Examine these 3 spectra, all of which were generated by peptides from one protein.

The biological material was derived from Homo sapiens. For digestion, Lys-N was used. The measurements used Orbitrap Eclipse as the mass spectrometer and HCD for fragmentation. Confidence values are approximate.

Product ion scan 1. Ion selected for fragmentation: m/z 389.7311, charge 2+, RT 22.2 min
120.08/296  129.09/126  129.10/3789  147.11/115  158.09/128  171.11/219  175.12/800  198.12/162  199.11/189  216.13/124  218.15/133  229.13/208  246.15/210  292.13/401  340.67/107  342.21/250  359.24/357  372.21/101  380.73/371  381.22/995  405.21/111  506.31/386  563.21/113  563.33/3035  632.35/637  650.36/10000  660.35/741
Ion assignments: {"175.12": "y1+", "246.15": "y2+", "359.24": "y3+", "506.31": "y4+", "563.33": "y5+", "650.36": "y6+", "216.13": "b2+", "158.09": "y1-NH3+", "229.13": "y2-NH3+", "342.21": "y3-NH3+", "632.35": "y6-H2O+", "198.12": "b2-H2O+", "199.11": "b2-NH3+", "380.73": "precursor-H2O++", "381.22": "precursor-NH3++", "292.13": "internal SGF", "405.21": "internal SGFL", "120.08": "imm F"}
Best candidate: KSGFLAR
ID confidence: confident, 99%

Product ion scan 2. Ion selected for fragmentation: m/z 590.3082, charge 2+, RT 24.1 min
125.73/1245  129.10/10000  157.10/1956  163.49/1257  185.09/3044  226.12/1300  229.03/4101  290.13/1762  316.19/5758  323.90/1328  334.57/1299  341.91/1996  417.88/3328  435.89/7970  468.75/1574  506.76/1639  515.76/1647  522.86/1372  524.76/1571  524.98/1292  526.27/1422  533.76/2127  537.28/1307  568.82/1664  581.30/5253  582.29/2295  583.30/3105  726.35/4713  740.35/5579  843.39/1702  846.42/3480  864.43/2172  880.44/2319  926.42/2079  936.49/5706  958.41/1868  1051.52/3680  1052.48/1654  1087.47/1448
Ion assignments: {"316.19": "y3+", "936.49": "y8+", "468.75": "y8++", "1051.52": "y9+", "864.43": "b7+", "524.76": "b9++", "226.12": "b2-H2O+", "846.42": "b7-H2O+", "581.30": "precursor-H2O++"}
Best candidate: KDHRPETPSI
ID confidence: confident, 99%

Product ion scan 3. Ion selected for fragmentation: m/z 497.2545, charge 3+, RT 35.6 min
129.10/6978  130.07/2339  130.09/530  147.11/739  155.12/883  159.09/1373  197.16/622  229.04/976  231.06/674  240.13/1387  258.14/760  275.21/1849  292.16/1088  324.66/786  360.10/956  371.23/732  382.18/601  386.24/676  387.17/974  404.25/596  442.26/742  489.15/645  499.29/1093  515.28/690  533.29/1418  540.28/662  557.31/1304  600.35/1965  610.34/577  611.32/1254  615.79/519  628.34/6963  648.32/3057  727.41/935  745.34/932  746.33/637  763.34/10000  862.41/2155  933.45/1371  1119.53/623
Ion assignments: {"147.11": "y1+", "275.21": "y2+", "404.25": "y3+", "533.29": "y4+", "648.32": "y5+", "324.66": "y5++", "763.34": "y6+", "382.18": "y6++", "862.41": "y7+", "933.45": "y8+", "1119.53": "y9+", "371.23": "b3+", "557.31": "b4+", "628.34": "b5+", "727.41": "b6+", "129.10": "y1-H2O+", "130.09": "y1-NH3+", "386.24": "y3-H2O+", "515.28": "y4-H2O+", "258.14": "y4-H2O++", "745.34": "y6-H2O+", "615.79": "y10-H2O++", "540.28": "b4-NH3+", "610.34": "b5-H2O+", "611.32": "b5-NH3+", "600.35": "a5+", "231.06": "internal DD", "360.10": "internal DDE", "387.17": "internal EWA", "489.15": "internal DDEE", "159.09": "imm W"}
Best candidate: KLEWAVDDEEKK
ID confidence: fairly confident, 95%

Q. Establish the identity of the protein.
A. PH and SEC7 domain-containing protein 3 (PSD3, Q9NYI0).

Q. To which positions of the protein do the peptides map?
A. KLEWAVDDEEKK (735-746), KSGFLAR (788-794), KDHRPETPSI (1034-1043).

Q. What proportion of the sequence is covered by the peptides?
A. A total of 29 of 1048 residues (3%).